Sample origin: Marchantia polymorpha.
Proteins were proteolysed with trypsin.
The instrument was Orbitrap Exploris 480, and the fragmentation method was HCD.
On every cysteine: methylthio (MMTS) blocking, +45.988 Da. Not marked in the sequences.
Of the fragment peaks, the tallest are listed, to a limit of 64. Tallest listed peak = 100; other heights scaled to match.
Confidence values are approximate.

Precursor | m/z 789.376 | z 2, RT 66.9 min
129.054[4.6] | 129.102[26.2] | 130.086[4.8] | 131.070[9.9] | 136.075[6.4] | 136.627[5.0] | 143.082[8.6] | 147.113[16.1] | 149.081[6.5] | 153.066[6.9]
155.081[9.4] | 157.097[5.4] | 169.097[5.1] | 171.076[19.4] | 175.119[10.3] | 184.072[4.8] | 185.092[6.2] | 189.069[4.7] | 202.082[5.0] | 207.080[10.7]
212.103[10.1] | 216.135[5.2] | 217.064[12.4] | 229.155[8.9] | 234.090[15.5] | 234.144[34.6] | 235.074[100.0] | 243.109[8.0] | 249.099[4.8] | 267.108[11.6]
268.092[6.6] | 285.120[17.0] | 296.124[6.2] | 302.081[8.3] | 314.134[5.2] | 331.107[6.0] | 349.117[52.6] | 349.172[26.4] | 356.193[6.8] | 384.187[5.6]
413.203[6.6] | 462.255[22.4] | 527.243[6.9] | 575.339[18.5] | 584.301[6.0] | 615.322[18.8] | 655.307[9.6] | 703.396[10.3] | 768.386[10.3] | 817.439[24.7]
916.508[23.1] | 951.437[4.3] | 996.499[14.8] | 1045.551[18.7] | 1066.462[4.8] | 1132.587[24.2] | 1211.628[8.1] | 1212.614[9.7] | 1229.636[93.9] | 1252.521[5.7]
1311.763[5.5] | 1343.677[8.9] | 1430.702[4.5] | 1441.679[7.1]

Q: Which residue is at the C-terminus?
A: Lysine [K].

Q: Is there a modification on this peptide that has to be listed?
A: Affirmative: oxidation on M1.

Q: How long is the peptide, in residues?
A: 14 amino acid residues.

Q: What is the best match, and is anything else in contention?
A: M[Oxidation]SNPSEVNQLLDSK
Est. probability: 0.99
Other candidates: nothing close

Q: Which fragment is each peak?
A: y1 = 147.11, y2 = 234.14, y3 = 349.17, y4 = 462.26, y5 = 575.34, y6 = 703.40, y7 = 817.44, y8 = 916.51, y9 = 1045.55, y10 = 1132.59, y11 = 1229.64, y11^2 = 615.32, y12 = 1343.68, y13 = 1430.70, b2 = 235.07, b3 = 349.12, y1-H2O = 129.10, y1-NH3 = 130.09, y2-H2O = 216.14, y11-H2O = 1211.63, y11-NH3 = 1212.61, b2-CH4SO = 171.08, b2-H2O = 217.06, b3-CH4SO = 285.12, b3-H2O = 331.11, a2 = 207.08, internal PS-CO = 157.10, internal SN-H2O = 184.07, internal PS = 185.09, internal SN = 202.08, internal NP = 212.10, internal NQ = 243.11, internal PSE-H2O = 296.12, internal PSE = 314.13, internal NQL = 356.19, internal PSEV = 413.20, internal PSEVN = 527.24, internal PSEVNQ = 655.31

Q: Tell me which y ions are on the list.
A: y1, y2, y3, y4, y5, y6, y7, y8, y9, y10, y11, y12 and y13.

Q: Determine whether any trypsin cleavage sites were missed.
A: There are none.

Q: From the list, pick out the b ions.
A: b2 and b3.